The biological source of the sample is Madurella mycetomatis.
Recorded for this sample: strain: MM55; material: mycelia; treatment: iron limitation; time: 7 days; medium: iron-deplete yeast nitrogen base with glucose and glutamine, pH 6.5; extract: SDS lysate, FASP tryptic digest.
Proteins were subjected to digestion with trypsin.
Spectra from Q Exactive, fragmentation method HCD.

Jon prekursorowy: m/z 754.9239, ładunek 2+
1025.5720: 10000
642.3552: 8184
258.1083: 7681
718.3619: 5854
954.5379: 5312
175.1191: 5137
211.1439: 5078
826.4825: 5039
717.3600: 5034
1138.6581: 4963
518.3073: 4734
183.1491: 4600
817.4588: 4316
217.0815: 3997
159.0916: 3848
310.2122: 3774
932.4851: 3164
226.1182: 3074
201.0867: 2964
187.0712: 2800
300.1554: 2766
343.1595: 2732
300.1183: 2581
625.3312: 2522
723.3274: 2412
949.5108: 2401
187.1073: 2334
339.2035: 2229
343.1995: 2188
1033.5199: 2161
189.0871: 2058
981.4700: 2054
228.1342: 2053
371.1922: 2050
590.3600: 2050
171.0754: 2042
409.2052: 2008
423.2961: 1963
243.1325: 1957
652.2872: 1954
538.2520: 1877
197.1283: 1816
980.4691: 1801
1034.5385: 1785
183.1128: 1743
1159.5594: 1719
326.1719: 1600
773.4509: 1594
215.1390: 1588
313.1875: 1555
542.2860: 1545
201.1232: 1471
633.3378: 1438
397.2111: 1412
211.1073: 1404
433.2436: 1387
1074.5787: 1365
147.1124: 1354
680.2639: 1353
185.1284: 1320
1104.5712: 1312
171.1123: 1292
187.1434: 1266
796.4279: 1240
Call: AGEILAQALPQLER (high)
Calculated mass: 1507.8358 Da; Precursor mass error: -1.7 ppm; Matched intensity: 33%; Bonds covered: 7 of 13; From protein: T-complex protein 1 subunit gamma (MMYC01_209665, A0A175VQT4); Position in protein: 101-114; Taxon: Madurella mycetomatis; Cleavage: one end was not made by the enzyme; Stretches of unproven order: A1-E3, A8-L9, P10-E13
Fragment assignments: 175.1191 (y1) | 258.1083 (b3) | 300.1554 (int(GEI)) | 313.1875 (int(LAQ)) | 339.2035 (int(LPQ)) | 343.1995 (a4) | 371.1922 (b4) | 625.3312 (y5-NH3) | 642.3552 (y5) | 826.4825 (y7) | 954.5379 (y8) | 1025.5720 (y9) | 1138.6581 (y10)